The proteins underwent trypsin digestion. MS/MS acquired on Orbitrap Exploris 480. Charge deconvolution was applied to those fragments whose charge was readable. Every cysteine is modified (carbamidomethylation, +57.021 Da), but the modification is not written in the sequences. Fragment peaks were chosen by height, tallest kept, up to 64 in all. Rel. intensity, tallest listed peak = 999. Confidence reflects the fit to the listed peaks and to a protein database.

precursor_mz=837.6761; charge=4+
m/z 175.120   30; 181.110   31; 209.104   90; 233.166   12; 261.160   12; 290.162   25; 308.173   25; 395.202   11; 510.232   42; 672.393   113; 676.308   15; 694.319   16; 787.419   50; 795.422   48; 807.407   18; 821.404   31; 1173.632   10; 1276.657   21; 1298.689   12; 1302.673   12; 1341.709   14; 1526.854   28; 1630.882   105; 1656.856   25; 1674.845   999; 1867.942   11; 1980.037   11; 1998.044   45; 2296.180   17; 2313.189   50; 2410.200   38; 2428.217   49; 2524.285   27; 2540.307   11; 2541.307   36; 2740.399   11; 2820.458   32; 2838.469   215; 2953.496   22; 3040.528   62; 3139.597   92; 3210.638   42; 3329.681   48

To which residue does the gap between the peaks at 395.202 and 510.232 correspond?
The two peaks differ by 115.030; this matches aspartate (D), residue mass 115.027.

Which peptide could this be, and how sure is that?
1. HAVSDPSILDSLDLNEDEREVLIN(deam)NINRR | 90%

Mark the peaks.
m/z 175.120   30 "y(1)"; 181.110   31 "a(2)"; 209.104   90 "b(2)"; 233.166   12 "unassigned"; 261.160   12 "unassigned"; 290.162   25 "b(3)-H2O"; 308.173   25 "b(3)"; 395.202   11 "b(4)"; 510.232   42 "b(5)"; 672.393   113 "y(5)"; 676.308   15 "b(7)-H2O"; 694.319   16 "b(7)"; 787.419   50 "y(6)"; 795.422   48 "unassigned"; 807.407   18 "b(8)"; 821.404   31 "unassigned"; 1173.632   10 "unassigned"; 1276.657   21 "unassigned"; 1298.689   12 "unassigned"; 1302.673   12 "unassigned"; 1341.709   14 "unassigned"; 1526.854   28 "y(12)"; 1630.882   105 "unassigned"; 1656.856   25 "unassigned"; 1674.845   999 "unassigned"; 1867.942   11 "y(15)-NH3"; 1980.037   11 "y(16)-H2O"; 1998.044   45 "y(16)"; 2296.180   17 "y(19)-NH3"; 2313.189   50 "y(19)"; 2410.200   38 "y(20)-H2O"; 2428.217   49 "y(20)"; 2524.285   27 "y(21)-NH3"; 2540.307   11 "unassigned"; 2541.307   36 "y(21)"; 2740.399   11 "unassigned"; 2820.458   32 "y(24)-H2O"; 2838.469   215 "y(24)"; 2953.496   22 "y(25)"; 3040.528   62 "y(26)"; 3139.597   92 "y(27)"; 3210.638   42 "y(28)"; 3329.681   48 "unassigned"

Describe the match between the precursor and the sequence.
Theory gives m/z 837.6761; the error is then 0.0 ppm.

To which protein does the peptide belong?
Eukaryotic translation initiation factor 2 subunit 1 (EIF2S1, P05198), residues 155 to 183.